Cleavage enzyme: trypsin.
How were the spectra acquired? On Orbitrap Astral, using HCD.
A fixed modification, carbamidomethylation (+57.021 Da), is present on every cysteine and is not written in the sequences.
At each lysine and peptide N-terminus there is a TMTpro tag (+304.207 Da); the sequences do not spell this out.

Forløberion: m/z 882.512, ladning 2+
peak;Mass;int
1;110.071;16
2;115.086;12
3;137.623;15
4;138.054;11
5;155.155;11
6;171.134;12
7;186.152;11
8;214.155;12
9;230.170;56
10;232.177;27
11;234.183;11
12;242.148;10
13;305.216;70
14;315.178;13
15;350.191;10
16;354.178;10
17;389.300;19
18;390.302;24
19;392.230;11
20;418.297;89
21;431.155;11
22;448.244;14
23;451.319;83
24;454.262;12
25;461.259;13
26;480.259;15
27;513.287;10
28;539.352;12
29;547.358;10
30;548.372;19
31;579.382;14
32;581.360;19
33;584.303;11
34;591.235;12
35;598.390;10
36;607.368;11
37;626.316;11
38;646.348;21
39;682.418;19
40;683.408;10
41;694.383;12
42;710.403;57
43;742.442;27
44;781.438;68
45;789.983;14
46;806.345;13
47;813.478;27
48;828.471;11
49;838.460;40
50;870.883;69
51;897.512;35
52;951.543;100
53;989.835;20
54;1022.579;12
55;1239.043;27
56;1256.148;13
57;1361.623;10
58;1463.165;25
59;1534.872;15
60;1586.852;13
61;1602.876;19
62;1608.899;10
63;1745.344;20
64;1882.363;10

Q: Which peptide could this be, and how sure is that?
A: LYEAGLAYQK
Probability correct: 0.99

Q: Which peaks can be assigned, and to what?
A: AGL internal = 242.148, tag ion = 305.216, a1 = 390.302, b1 = 418.297, y1 = 451.319, y2 = 579.382, b2 = 581.360, b3 = 710.403, y3 = 742.442, b4 = 781.438, y4 = 813.478, b5 = 838.460, b6 = 951.543, b7 = 1022.579

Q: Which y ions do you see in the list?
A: y1, y2, y3 and y4.

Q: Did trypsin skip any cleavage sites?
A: Missed cleavages: none.

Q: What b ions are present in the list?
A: b1, b2, b3, b4, b5, b6 and b7.